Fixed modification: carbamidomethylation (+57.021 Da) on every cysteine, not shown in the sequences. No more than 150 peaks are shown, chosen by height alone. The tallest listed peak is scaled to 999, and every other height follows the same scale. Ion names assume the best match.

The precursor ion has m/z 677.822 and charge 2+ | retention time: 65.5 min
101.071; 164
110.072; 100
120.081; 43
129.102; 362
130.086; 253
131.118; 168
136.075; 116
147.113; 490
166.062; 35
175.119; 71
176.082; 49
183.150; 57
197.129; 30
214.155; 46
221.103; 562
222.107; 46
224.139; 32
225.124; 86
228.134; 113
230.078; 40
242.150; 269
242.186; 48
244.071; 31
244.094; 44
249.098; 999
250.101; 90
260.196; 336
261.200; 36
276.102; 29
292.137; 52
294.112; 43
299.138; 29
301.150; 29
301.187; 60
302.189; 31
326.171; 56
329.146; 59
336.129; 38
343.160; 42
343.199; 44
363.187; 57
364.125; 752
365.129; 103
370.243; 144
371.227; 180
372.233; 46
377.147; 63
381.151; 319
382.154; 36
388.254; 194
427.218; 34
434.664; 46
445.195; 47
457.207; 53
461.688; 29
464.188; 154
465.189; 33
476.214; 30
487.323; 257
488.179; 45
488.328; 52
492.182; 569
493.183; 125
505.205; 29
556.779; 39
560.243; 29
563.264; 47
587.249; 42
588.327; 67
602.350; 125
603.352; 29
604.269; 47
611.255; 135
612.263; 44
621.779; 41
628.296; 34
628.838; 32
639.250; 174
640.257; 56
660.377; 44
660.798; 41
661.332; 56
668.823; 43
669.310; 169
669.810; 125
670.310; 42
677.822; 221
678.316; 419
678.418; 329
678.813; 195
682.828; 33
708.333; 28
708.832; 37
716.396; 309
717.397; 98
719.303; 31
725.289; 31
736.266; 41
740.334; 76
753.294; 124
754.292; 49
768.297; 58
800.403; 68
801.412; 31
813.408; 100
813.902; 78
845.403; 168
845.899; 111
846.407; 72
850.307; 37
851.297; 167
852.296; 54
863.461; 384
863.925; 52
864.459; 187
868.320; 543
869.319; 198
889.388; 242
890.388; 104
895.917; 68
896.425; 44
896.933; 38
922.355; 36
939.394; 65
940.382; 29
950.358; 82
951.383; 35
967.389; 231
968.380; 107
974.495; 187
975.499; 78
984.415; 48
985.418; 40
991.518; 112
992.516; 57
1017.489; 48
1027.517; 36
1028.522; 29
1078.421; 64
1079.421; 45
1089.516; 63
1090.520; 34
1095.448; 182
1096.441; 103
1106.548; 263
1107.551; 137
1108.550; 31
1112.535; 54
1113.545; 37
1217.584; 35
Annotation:
101.07  immonium Q
110.07  immonium H
120.08  immonium F
129.10  y1-H2O
130.09  y1-NH3
147.11  y1
214.16  internal-QI-CO
221.10  a2
222.11  a2 13C
228.13  internal-VQ
230.08  internal-ND
242.15  internal-QI
242.19  y2-H2O
244.09  internal-DQ
249.10  b2
250.10  b2 13C
260.20  y2
261.20  y2 13C
329.15  internal-NDV
336.13  a3
343.16  internal-DVQ
364.13  b3
365.13  b3 13C
370.24  y3-H2O
371.23  y3-NH3
372.23  y3-NH3 13C
377.15  b6^2+
381.15  internal-HDQ
382.15  internal-HDQ 13C
388.25  y3
434.66  b7^2+
457.21  internal-NDVQ
464.19  a4
465.19  a4 13C
476.21  internal-FNDV
487.32  y4
488.33  y4 13C
492.18  b4
493.18  b4 13C
505.21  internal-DQFN
602.35  y5
603.35  y5 13C
611.26  a5
612.26  a5 13C
639.25  b5
640.26  b5 13C
668.82  precursor-H2O^2+
669.31  precursor-NH3^2+
669.81  precursor-NH3^2+ 13C
670.31  precursor-NH3^2+ 13C2
677.82  precursor^2+
716.40  y6
717.40  y6 13C
736.27  b6-NH3
753.29  b6
754.29  b6 13C
850.31  b7-H2O
851.30  b7-NH3
852.30  b7-NH3 13C
863.46  y7
864.46  y7 13C
868.32  b7
869.32  b7 13C
939.39  a8
950.36  b8-NH3
967.39  b8
974.50  y8-NH3
975.50  y8-NH3 13C
991.52  y8
992.52  y8 13C
1078.42  b9-NH3
1079.42  b9-NH3 13C
1089.52  y9-NH3
1090.52  y9-NH3 13C
1095.45  b9
1106.55  y9
1107.55  y9 13C
1108.55  y9 13C2
Candidates: {"[Gln->pyro-Glu]-QHDQFNDVQIK": "99%"}
Mods: cyclisation to pyroglutamate on the N-terminus
Formula: C59H87N17O20
Calculated mass: 1353.6313 Da
Share of listed intensity explained: 72%
Bonds covered: 9 of 10
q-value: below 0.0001
Measured neutral mass: 1353.629 Da

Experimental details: Peptides were produced with trypsin as the protease. Fragmentation was done with HCD.